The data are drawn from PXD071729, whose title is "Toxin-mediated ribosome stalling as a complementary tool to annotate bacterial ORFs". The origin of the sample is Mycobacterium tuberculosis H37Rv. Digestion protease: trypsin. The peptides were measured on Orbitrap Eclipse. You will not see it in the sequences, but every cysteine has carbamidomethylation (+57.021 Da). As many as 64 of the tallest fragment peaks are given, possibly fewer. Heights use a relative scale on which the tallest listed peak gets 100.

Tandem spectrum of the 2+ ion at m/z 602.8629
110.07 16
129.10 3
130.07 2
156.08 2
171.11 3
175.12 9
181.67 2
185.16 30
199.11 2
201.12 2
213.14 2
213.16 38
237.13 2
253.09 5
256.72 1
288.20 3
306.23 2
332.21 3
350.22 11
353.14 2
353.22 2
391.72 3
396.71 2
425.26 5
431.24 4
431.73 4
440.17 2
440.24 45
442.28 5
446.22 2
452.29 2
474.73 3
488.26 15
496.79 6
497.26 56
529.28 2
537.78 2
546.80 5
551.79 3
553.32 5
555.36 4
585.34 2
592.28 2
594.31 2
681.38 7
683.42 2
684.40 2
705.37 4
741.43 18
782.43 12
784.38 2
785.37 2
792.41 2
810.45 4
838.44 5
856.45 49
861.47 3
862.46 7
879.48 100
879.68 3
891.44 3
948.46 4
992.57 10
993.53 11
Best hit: VLIPTQQHIR [0.99]
Modifications: none; Monoisotopic mass: 1203.7088 Da; Matched intensity: 56%; Neutral mass: 1203.711 Da; Order not fixed by the main ion series: V1-L2
Marked peaks: y(7) = 879.48, y(7) 2+ = 440.24, b(2) = 213.16, a(2) = 185.16, Imm-H = 110.07, y(6) = 782.43, y(8) = 992.57, y(1) = 175.12, y(5) = 681.38, y(7)-NH3 = 862.46, y(8) 2+ = 496.79, y(4) = 553.32, y(3) = 425.26, y(7)-H2O 2+ = 431.24, y(7)-NH3 2+ = 431.73, internal PTQQHI = 705.37, y(6) 2+ = 391.72, internal PT-CO = 171.11, y(2) = 288.20, y(7)-H2O = 861.47, internal PTQQH = 592.28, internal PT = 199.11